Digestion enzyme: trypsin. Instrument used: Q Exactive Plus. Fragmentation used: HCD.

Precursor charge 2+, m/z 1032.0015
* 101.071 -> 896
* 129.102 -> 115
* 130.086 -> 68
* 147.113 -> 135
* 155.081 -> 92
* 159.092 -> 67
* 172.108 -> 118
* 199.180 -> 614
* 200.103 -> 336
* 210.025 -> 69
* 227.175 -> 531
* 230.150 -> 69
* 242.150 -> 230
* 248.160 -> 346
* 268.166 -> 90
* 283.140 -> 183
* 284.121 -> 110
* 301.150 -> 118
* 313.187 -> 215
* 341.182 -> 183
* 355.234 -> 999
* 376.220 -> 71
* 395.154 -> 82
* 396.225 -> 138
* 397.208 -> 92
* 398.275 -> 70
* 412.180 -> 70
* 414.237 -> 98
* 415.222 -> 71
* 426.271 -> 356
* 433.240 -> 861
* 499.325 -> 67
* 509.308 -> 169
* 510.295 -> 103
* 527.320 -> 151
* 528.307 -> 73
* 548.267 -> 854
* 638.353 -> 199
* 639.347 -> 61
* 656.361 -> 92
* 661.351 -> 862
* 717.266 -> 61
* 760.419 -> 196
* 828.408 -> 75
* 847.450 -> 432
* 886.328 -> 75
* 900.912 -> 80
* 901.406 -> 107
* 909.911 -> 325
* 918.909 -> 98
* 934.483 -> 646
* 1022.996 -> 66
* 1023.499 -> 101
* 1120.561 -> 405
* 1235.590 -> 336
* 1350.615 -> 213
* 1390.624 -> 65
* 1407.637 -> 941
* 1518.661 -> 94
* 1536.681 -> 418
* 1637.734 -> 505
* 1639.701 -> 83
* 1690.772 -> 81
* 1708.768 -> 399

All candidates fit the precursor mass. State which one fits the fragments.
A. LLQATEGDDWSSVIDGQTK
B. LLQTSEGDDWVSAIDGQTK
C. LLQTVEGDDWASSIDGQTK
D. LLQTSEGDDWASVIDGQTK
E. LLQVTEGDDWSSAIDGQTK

A, sequence LLQATEGDDWSSVIDGQTK. Count the b and y ions that match: 23 for A, 10 for B, 10 for C, 12 for D and 10 for E.

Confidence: high
Peak annotations: 147.113 -> y1 +K, 248.160 -> y2 +T, 376.220 -> y3 +Q, 433.240 -> y4 +G, 548.267 -> y5 +D, 661.351 -> y6 +I, 760.419 -> y7 +V, 847.450 -> y8 +S, 934.483 -> y9 +S, 1120.561 -> y10 +W, 1235.590 -> y11 +D, 1350.615 -> y12 +D, 1407.637 -> y13 +G, 1536.681 -> y14 +E, 1637.734 -> y15 +T, 1708.768 -> y16 +A, 918.909 -> y17++ +Q, 227.175 -> b2 +LL, 355.234 -> b3 +Q, 426.271 -> b4 +A, 527.320 -> b5 +T, 656.361 -> b6 +E, 828.408 -> b8 +GD, 129.102 -> y1-H2O, 130.086 -> y1-NH3, 230.150 -> y2-H2O, 1518.661 -> y14-H2O, 909.911 -> y17-H2O++, 509.308 -> b5-H2O, 510.295 -> b5-NH3, 638.353 -> b6-H2O, 199.180 -> a2, 398.275 -> a4, 499.325 -> a5, 1022.996 -> parent-H2O++, 172.108 -> internal QA-CO, 200.103 -> internal QA, 242.150 -> internal LQ, 283.140 -> internal QAT-H2O, 301.150 -> internal QAT, 313.187 -> internal LQA, 414.237 -> internal LQAT, 101.071 -> Imm-Q, 159.092 -> Imm-W, 1023.499 -> parent-H2O++ iso1